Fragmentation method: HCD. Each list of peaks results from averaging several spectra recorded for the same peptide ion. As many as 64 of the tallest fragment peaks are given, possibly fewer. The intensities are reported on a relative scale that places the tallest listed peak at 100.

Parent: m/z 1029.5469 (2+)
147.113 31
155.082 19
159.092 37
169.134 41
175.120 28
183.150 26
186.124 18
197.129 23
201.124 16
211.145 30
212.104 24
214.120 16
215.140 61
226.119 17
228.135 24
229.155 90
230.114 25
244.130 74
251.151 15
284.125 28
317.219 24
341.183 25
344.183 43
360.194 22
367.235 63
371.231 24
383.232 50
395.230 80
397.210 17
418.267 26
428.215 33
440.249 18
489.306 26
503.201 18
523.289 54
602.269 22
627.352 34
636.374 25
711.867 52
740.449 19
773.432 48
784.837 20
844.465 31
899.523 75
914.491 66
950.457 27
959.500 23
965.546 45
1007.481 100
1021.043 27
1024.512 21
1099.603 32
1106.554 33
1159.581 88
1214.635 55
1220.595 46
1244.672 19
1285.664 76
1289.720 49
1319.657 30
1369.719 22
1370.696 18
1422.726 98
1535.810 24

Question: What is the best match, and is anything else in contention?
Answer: E[Glu->pyro-Glu]LAVQIHADAEPLAEATGLK
Est. probability: 99%

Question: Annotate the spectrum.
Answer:
- 147.113: y1
- 317.219: y3
- 418.267: y4
- 489.306: y5
- 899.523: y9
- 1099.603: y11
- 1214.635: y12
- 1285.664: y13
- 1422.726: y14
- 711.867: y14(2+)
- 1535.810: y15
- 395.230: b4
- 523.289: b5
- 636.374: b6
- 773.432: b7
- 844.465: b8
- 959.500: b9
- 1159.581: b11
- 1369.719: b13
- 197.129: a2
- 367.235: a4
- 1021.043: p-NH3(2+)
- 183.150: int. PL-CO
- 211.145: int. PL
- 212.104: int. ATG-H2O
- 228.135: int. VQ
- 230.114: int. ATG
- 251.151: int. IH

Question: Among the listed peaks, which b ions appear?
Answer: b4, b5, b6, b7, b8, b9, b11 and b13.

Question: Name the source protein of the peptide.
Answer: ATP-dependent RNA helicase RhlB (rhlB, P0A8J8), residues 95 to 114.

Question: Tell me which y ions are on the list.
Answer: y1, y3, y4, y5, y9, y11, y12, y13, y14 and y15.